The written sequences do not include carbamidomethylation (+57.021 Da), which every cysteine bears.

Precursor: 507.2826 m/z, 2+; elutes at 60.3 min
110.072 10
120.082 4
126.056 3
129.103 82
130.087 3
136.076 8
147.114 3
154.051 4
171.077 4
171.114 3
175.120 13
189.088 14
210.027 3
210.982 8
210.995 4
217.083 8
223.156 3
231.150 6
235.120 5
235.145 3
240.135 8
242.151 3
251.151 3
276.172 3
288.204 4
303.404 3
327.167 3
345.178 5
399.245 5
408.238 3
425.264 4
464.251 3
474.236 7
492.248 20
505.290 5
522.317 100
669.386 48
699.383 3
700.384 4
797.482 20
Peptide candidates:
1) SEKFPHLR [firm, 99%]
Molecular formula: C46H72N14O12; Calculated monoisotopic mass: 1012.5454 Da; Bond coverage: 6 of 7; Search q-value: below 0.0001; Order taken from the database: S1-E2
Peak labels: immonium H at 110.072, immonium F at 120.082, y1 at 175.120, a2 at 189.088, b2 at 217.083, int HL-CO at 223.156, int PH at 235.120, int HL at 251.151, int KF at 276.172, y2 at 288.204, b3-H2O at 327.167, b3 at 345.178, y6²⁺ at 399.245, y3-NH3 at 408.238, y3 at 425.264, a4 at 464.251, b4-H2O at 474.236, b4 at 492.248, y4-NH3 at 505.290, y4 at 522.317, y5 at 669.386, y6 at 797.482

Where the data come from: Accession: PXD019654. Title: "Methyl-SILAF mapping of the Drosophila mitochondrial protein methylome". The sample material stems from Drosophila melanogaster. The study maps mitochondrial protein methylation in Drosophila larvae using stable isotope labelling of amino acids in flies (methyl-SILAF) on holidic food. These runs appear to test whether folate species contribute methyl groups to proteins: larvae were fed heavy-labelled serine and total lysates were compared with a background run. The peptides come from proteins digested with trypsin. How were the ions fragmented? By HCD.